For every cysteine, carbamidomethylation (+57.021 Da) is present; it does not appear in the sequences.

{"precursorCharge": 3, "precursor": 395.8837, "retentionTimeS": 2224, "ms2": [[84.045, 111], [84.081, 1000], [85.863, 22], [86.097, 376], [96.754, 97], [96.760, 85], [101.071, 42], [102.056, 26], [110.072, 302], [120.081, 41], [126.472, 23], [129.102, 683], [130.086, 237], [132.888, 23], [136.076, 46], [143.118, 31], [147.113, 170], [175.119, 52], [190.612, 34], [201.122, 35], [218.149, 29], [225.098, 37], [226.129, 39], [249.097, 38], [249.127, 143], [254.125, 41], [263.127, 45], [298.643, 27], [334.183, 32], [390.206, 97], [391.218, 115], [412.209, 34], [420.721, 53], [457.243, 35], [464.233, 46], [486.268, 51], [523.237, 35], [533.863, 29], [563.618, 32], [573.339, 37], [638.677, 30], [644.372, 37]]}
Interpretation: KFEHAVQQAK
Probability: 99%
Other candidates: -
PTMs: none; Elemental formula: C53H84N16O15; Theoretical neutral mass: 1184.6302 Da; Error: -0.8 ppm; Matched intensity: 70%; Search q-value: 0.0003; Source protein: Cytochrome P450 (TRIADDRAFT_24848, B3RYN0); Residues: 223-232
Peak annotations: immonium E-H2O at 84.045, immonium K-NH3 at 84.081, immonium Q at 101.071, immonium E at 102.056, immonium H at 110.072, immonium F at 120.081, y1-H2O at 129.102, y1-NH3 at 130.086, y1 at 147.113, y2-NH3 at 201.122, y2 at 218.149, b4-NH3 2+ at 263.127, b5-NH3 2+ at 298.643, parent-NH3 3+ at 390.206, y7 2+ at 391.218, b7-NH3 2+ at 412.209, b7 2+ at 420.721, y4-NH3 at 457.243, y5 at 573.339, y6 at 644.372

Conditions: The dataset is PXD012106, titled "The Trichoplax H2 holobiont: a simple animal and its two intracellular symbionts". The specimen is from Trichoplax sp. H2. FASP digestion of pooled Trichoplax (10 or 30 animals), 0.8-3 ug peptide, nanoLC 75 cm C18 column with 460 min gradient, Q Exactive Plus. Sample details: material: whole animals. Proteins were proteolysed with trypsin. Precursors were fragmented using HCD.